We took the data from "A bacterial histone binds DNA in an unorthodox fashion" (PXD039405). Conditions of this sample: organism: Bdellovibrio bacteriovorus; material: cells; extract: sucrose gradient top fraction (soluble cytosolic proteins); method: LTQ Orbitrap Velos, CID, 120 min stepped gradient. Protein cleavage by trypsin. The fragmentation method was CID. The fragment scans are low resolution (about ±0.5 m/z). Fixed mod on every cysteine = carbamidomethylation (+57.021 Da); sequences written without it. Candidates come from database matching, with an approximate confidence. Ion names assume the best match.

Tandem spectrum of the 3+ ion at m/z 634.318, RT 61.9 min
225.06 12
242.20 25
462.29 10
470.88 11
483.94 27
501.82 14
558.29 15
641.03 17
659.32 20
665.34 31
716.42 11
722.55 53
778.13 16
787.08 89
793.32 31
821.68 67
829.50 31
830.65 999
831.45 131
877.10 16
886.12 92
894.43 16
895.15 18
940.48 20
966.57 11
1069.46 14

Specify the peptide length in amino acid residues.
It contains 17 residues.

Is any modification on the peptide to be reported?
None.

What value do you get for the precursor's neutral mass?
1899.932 Da, calculated as (m/z − 1.00728) × 3.

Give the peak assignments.
y8 829.50; y9 966.57; y9^2 483.94; y13^2 722.55; y14^2 787.08; y15^2 830.65; b2 242.20; y16-17^2 886.12

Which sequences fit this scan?
IQSEYNEAHGITPQSVK - 0.99

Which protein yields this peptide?
UvrABC system protein B (uvrB, Q6MKS1, Bdellovibrio bacteriovorus), residues 632 to 648.

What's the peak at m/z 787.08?
The m/z 787.08 peak is y14^2, meaning the last 14 residues (EYNEAHGITPQSVK), charge 2+.

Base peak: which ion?
m/z 830.65, ion y15^2, the last 15 residues (SEYNEAHGITPQSVK), charge 2+.